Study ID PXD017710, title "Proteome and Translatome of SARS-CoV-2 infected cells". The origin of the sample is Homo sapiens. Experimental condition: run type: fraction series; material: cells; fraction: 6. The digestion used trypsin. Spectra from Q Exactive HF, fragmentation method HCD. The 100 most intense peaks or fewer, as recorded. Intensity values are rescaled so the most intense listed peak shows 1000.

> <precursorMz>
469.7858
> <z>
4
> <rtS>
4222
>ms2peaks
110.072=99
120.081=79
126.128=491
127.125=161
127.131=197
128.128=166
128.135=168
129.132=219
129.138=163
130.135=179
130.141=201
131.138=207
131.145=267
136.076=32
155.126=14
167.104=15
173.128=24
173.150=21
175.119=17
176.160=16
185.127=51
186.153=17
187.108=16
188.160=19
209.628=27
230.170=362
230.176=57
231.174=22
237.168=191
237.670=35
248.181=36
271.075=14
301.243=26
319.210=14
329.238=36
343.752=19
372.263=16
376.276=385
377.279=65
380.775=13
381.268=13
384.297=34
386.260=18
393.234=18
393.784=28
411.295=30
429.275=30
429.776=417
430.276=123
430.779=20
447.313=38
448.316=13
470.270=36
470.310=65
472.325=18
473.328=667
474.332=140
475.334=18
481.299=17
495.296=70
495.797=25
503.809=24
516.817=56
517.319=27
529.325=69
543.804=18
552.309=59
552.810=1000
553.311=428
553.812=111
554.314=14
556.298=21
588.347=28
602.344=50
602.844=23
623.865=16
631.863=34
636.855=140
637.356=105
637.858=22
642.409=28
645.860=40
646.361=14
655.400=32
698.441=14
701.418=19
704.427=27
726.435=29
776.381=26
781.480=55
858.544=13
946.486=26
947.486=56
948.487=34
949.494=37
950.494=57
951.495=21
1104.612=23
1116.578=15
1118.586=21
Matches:
- [TMT6plex]-VK[TMT6plex]GDMDVSLPK[TMT6plex] (prob. 0.99)
Modifications: a TMT 6/10/11-plex tag on the N-terminus, a TMT 6/10/11-plex tag on K2 and a TMT 6/10/11-plex tag on K11 | Elemental formula: C75[13C]12H149N16[15N]3O23S | Theoretical neutral mass: 1875.1108 Da | Intensity explained: 80% | Bond coverage: 10 of 10 | Source protein: Neuroblast differentiation-associated protein AHNAK (AHNAK, Q09666) | Measured neutral mass: 1875.114 Da
Peak labels: 126.128 reporter ion, 127.125 reporter ion, 127.131 reporter ion, 128.128 reporter ion, 128.135 reporter ion, 129.132 reporter ion, 129.138 reporter ion, 130.135 reporter ion, 130.141 reporter ion, 131.138 reporter ion, 131.145 reporter ion, 187.108 internal VS, 230.170 cleaved tag, 231.174 cleaved tag isotope, 237.168 y2^2, 237.670 y2^2 isotope, 301.243 a1, 329.238 b1, 343.752 b2^2, 372.263 b3^2, 376.276 y1, 377.279 y1 isotope, 429.776 b4^2, 430.276 b4^2 isotope, 430.779 b4^2 2nd isotope, 473.328 y2, 474.332 y2 isotope, 475.334 y2 2nd isotope, 495.296 b5^2, 495.797 b5^2 isotope, 543.804 b6-H2O^2, 552.810 b6^2, 553.311 b6^2 isotope, 553.812 b6^2 2nd isotope, 554.314 b6^2 3rd isotope, 602.344 b7^2, 602.844 b7^2 isotope, 636.855 b8-H2O^2, 637.356 b8-H2O^2 isotope, 637.858 b8-H2O^2 2nd isotope, 645.860 b8^2, 646.361 b8^2 isotope, 858.544 b4, 1104.612 b6, 1116.578 y8-NH3